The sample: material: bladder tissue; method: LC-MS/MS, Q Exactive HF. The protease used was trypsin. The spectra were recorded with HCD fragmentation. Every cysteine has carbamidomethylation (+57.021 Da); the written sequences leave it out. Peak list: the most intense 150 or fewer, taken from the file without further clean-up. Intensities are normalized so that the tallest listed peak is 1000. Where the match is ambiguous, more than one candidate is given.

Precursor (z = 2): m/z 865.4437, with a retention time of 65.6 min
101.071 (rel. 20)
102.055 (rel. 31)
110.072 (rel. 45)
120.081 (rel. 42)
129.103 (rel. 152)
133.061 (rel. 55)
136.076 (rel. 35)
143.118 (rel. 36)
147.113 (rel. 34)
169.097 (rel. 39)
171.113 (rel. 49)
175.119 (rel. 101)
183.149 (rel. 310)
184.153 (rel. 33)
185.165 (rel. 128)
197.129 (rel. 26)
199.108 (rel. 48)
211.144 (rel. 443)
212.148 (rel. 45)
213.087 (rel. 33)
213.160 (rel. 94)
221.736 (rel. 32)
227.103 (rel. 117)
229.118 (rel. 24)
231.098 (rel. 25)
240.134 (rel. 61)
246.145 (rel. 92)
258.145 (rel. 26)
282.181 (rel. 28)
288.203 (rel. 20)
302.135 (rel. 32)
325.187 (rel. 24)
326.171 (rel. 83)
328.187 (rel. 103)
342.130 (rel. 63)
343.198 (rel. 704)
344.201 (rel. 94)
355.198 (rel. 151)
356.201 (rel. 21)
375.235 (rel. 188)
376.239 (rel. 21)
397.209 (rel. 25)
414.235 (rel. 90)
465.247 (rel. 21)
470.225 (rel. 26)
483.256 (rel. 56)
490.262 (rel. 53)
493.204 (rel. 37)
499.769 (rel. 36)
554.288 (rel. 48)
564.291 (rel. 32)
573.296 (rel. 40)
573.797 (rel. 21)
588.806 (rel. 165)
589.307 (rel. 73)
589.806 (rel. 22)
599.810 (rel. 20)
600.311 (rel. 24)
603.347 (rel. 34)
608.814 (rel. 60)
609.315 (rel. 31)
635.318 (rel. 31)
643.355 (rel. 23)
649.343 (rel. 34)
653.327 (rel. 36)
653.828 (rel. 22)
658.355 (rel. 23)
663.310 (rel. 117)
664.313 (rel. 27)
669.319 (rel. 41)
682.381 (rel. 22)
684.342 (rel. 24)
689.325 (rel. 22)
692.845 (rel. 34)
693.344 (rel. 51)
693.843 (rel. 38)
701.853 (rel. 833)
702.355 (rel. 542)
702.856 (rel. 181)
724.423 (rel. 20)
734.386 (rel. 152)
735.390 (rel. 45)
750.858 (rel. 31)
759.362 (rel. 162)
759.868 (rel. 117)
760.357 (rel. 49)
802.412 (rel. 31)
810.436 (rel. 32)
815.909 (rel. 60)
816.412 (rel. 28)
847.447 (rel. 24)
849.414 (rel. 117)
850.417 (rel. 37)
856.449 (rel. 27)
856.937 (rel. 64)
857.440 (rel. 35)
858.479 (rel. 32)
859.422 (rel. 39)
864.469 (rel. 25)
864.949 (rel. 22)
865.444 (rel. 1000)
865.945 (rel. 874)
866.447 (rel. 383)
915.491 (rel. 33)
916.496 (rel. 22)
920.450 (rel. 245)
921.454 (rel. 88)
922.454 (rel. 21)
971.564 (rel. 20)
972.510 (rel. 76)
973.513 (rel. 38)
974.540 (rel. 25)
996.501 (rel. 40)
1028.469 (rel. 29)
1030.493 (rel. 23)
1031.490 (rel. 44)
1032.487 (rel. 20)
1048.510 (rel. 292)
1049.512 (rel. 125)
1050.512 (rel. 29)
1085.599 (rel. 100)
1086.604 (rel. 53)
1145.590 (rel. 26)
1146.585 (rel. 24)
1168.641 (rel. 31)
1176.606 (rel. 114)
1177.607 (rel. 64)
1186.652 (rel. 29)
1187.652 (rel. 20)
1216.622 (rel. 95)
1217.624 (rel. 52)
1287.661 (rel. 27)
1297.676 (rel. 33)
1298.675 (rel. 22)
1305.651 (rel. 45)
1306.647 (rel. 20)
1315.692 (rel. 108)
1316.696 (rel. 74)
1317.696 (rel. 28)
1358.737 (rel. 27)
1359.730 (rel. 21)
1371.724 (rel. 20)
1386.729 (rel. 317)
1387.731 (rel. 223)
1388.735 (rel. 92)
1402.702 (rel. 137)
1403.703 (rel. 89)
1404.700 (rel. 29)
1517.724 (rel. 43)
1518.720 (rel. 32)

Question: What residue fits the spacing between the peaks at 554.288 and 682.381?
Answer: The observed gap, 128.093, agrees with the residue mass of lysine (K), 128.095.

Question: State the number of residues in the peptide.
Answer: 15 residues in total.

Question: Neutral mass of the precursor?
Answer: Applying (m/z − 1.00728) × 2 yields 1728.873 Da.

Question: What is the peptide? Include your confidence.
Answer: VLDPEKQADMLDSLR - 0.99

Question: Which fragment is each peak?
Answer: 101.071 -> Q immonium; 102.055 -> E immonium; 175.119 -> y1; 185.165 -> a2; 199.108 -> int. PE-CO; 213.087 -> int. DP; 213.160 -> b2; 227.103 -> int. PE; 229.118 -> int. LD; 240.134 -> int. EK-H2O; 258.145 -> int. EK; 288.203 -> y2; 326.171 -> int. LDP; 328.187 -> b3; 342.130 -> int. DPE; 355.198 -> int. PEK; 356.201 -> int. PEK 13C; 375.235 -> y3; 376.239 -> y3 13C; 397.209 -> b7-NH3^2+; 470.225 -> int. DPEK; 483.256 -> int. PEKQ; 490.262 -> y4; 554.288 -> b5; 588.806 -> y10^2+; 589.307 -> y10^2+ 13C; 589.806 -> y10^2+ 13C2; 603.347 -> y5; 653.327 -> y11^2+; 653.828 -> y11^2+ 13C; 669.319 -> b12-H2O^2+; 682.381 -> b6; 692.845 -> y12-H2O^2+; 693.344 -> y12-NH3^2+; 693.843 -> y12-NH3^2+ 13C; 701.853 -> y12^2+; 702.355 -> y12^2+ 13C; 702.856 -> y12^2+ 13C2; 734.386 -> y6; 735.390 -> y6 13C; 750.858 -> y13-NH3^2+; 759.362 -> y13^2+; 759.868 -> y13^2+ 13C; 810.436 -> b7; 815.909 -> y14^2+; 816.412 -> y14^2+ 13C; 849.414 -> y7; 850.417 -> y7 13C; 856.937 -> precursor-NH3^2+; 857.440 -> precursor-NH3^2+ 13C; 865.444 -> precursor^2+; 865.945 -> precursor^2+ 13C; 866.447 -> precursor^2+ 13C2; 920.450 -> y8; 921.454 -> y8 13C; 922.454 -> y8 13C2; 996.501 -> b9; 1030.493 -> y9-H2O; 1031.490 -> y9-NH3; 1032.487 -> y9-NH3 13C; 1048.510 -> y9; 1049.512 -> y9 13C; 1050.512 -> y9 13C2; 1176.606 -> y10; 1177.607 -> y10 13C; 1305.651 -> y11; 1306.647 -> y11 13C; 1402.702 -> y12; 1403.703 -> y12 13C; 1404.700 -> y12 13C2; 1517.724 -> y13; 1518.720 -> y13 13C

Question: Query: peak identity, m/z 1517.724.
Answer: The annotation at m/z 1517.724 is y13, which stands for the last 13 residues (DPEKQADMLDSLR), charge 1+.

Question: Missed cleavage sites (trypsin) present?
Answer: Count: 1. Location: after K6.

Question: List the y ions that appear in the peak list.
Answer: y1, y2, y3, y4, y5, y6, y7, y8, y9, y10, y11, y12, y13 and y14.

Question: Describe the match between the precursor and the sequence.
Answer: The computed m/z is 865.4431; the error is therefore +0.7 ppm.